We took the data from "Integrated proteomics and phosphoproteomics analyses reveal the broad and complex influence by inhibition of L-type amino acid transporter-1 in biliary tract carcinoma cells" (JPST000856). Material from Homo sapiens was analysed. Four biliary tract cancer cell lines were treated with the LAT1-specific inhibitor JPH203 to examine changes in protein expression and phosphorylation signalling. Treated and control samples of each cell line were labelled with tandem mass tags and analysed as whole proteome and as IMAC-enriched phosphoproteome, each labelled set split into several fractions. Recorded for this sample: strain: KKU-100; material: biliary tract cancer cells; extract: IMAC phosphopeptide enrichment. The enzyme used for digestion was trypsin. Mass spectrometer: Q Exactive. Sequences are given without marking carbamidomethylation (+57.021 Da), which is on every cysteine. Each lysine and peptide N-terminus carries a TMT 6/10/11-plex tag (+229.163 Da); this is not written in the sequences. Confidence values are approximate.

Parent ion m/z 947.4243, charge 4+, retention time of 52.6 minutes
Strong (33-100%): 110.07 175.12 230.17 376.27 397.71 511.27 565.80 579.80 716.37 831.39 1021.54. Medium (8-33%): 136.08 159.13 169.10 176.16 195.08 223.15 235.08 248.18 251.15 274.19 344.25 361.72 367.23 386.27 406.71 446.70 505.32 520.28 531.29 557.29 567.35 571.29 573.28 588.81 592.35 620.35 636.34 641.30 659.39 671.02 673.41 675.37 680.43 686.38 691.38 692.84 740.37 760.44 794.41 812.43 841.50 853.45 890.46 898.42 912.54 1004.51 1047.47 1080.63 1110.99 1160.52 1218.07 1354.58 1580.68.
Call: RHS(ph)SDINHLVTQGRES(ph)PEGSYTDDANQEVR
Probability correct: 0.70
Other possibilities: RHSS(ph)DINHLVTQGRES(ph)PEGSYTDDANQEVR (0.20); RHS(ph)SDINHLVT(ph)QGRESPEGSYTDDANQEVR (0.05)
Taxon: Homo sapiens
Labelled peaks (top candidate): {"immonium H": 110.07, "immonium Y": 136.08, "y1": 175.12, "int HL-CO": 223.15, "cleaved tag": 230.17, "int HL": 251.15, "y2": 274.19, "b1": 386.27, "b5-H3PO4++": 397.71, "b5++": 446.70, "b2-H2O": 505.32, "b7-H3PO4++": 511.27, "y4": 531.29, "b8-H3PO4++": 579.80, "b3-H3PO4": 592.35, "b9-H3PO4++": 636.34, "y6": 716.37, "b5-H3PO4": 794.41, "y7": 831.39, "b7-H3PO4": 1021.54, "y9": 1047.47, "y20-H3PO4++": 1110.99, "y21-H3PO4++": 1160.52, "y12": 1354.58, "y14": 1580.68}